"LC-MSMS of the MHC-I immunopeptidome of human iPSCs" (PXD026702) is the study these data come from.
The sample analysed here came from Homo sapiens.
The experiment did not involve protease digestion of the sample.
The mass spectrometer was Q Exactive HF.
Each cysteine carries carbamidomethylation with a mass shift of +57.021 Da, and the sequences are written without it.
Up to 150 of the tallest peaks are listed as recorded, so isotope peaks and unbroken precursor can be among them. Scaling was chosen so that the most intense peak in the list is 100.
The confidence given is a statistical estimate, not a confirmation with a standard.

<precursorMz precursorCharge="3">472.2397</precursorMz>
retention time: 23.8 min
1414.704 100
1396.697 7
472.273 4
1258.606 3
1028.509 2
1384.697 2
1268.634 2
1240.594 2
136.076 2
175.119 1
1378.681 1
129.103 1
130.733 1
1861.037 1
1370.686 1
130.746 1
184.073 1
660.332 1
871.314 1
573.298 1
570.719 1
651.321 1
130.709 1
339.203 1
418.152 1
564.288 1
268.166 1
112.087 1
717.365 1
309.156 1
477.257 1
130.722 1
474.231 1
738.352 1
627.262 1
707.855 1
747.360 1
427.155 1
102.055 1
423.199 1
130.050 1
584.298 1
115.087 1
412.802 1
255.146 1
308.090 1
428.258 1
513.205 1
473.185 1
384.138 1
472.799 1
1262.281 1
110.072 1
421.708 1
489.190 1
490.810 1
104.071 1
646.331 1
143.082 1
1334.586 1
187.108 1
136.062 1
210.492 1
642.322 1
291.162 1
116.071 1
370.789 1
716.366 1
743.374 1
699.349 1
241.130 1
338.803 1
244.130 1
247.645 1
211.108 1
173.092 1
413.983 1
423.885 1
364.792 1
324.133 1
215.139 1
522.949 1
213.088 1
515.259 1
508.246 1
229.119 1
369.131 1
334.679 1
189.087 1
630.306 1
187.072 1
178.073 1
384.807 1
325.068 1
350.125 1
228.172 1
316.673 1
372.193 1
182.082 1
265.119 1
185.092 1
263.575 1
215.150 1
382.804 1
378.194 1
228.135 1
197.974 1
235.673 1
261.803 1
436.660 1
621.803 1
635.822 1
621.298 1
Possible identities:
  [Acetyl]-STRSVSSSSYRR: tentative, 60%
Measured neutral mass: 1413.697 Da
Fragment ions:
y1: 175.119
y3^2: 247.645
y4^2: 291.162
y5^2: 334.679
y6^2: 378.194
y7^2: 421.708
y9: 1028.509
b1: 130.050
b4: 474.231
b5: 573.298
b6: 660.332
b7: 747.360
b11: 1240.594
y3-17: 477.257
y4-17: 564.288
y5-17: 651.321
y6-17: 738.352
y10-17^2: 584.298
y11-17: 1268.634
b2-18: 213.088
b6-18: 642.322
a1: 102.055
precursor^2: 707.855
precursor: 1414.704
immonium R-17: 112.087
immonium Y: 136.076